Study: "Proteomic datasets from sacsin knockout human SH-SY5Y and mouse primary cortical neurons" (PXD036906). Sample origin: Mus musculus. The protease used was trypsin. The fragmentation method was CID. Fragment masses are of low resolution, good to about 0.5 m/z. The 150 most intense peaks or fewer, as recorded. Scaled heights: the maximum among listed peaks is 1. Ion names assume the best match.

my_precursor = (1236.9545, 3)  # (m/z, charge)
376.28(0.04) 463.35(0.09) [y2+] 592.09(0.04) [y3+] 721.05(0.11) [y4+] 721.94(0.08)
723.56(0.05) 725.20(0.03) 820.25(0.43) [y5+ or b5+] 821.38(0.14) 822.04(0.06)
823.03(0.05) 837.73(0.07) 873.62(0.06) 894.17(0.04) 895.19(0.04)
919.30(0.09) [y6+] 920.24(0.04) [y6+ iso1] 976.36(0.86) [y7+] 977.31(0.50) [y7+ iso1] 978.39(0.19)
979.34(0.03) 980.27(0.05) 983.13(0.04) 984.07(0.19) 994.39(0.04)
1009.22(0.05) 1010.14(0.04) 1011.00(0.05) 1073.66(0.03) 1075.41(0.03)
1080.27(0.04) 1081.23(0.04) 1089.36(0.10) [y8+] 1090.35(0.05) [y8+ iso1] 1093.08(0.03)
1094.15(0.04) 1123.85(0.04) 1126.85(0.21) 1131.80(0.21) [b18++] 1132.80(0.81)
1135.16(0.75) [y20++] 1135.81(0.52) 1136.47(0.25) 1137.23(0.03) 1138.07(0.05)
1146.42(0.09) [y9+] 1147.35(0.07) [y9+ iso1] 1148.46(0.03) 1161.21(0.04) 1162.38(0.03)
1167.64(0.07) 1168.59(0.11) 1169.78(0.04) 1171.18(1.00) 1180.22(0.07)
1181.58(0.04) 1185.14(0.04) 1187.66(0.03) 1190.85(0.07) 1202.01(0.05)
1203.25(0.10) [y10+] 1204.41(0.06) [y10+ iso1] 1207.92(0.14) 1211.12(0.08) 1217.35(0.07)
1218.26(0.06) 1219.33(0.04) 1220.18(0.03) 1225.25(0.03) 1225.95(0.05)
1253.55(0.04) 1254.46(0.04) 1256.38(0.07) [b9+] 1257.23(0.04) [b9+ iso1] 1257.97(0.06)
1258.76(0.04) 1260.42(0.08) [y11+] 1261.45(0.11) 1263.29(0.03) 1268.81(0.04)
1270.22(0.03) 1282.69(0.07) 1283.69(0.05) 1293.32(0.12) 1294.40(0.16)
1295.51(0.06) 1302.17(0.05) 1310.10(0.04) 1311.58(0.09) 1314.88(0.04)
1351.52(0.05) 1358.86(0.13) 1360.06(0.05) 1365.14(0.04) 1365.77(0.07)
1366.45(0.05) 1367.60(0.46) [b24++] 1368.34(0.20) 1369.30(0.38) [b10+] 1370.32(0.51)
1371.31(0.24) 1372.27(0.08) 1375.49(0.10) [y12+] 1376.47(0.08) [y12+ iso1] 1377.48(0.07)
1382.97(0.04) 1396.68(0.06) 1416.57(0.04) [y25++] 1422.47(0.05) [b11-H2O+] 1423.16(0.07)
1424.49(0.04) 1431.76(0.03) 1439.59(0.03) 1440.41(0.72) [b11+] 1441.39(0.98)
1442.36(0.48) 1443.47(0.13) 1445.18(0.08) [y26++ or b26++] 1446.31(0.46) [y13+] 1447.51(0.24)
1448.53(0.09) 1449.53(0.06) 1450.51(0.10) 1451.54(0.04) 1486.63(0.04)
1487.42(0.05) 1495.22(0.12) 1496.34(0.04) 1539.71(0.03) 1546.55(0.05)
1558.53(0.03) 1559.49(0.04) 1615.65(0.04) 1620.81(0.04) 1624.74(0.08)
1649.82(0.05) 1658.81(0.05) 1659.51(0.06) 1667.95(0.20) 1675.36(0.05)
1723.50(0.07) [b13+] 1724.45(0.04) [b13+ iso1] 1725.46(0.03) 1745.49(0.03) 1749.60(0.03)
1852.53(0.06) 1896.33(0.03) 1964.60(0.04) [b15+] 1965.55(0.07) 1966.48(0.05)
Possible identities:
- [TMT6plex]-MNEDTGTDYLAPWQLAQVADGGGIGVVEESK[TMT6plex] (99%)
Elemental formula: C156[13C]8H256N38[15N]2O55S
Monoisotopic mass: 3707.8395 Da
Matched intensity: 35%
Bonds covered: 17 of 30
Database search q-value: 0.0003
Protein match: Prostaglandin reductase 2 (Ptgr2, Q8VDQ1)
Protein positions: 56-86
Organism: Mus musculus
Stretches of unproven order: M1-G6, T7-Y9, P12-W13, Q14-L15, A16-V18, S30-K31